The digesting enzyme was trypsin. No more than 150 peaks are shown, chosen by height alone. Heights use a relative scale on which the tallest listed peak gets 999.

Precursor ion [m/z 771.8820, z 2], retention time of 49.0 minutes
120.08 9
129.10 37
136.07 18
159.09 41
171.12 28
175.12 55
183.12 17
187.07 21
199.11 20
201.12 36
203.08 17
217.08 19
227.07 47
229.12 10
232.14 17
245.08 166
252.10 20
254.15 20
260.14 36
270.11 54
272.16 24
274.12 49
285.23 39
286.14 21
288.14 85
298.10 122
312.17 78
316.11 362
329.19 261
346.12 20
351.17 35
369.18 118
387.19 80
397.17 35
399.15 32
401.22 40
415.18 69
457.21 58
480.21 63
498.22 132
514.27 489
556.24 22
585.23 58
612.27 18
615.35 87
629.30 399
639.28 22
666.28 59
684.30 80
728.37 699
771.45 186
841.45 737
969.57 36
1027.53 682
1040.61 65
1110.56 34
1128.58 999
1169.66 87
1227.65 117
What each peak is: y10 at 1128.58 | y8 at 841.45 | y7 at 728.37 | y9 at 1027.53 | y5 at 514.27 | y6 at 629.30 | b3 at 316.11 | y3 at 329.19 | b2 at 245.08 | b5-H2O at 498.22 | b3-H2O at 298.10 | y11 at 1227.65 | internal TW at 288.14 | a4 at 387.19 | b6-H2O at 684.30 | y3-NH3 at 312.17 | b4 at 415.18 | b2-H2O at 227.07 | Imm-W at 159.09 | internal TWL at 401.22 | internal VT at 201.12 | internal TW-CO at 260.14 | b4-H2O at 397.17 | y10-H2O at 1110.56 | internal AVT at 272.16 | internal DAV at 286.14 | a2 at 217.08 | y6-NH3 at 612.27 | y2 at 232.14
Rank 1: EDAVTWLVDGQPGR (confidence 99%)
Modifications: none
Elemental formula: C67H103N19O23
Calculated monoisotopic mass: 1541.7474 Da
Error: +1.3 ppm
Explained intensity: 81%
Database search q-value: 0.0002
Observed mass: 1541.749 Da
Order taken from the database: E1-D2, G10-Q11, G13-R14
Probable second peptide in the scan: MAAVEAQLLPETLR, 2+, precursor 771.42. Ions: b3 at 274.12 | y5 at 615.35 | y8 at 969.57 | y9 at 1040.61 | y10 at 1169.66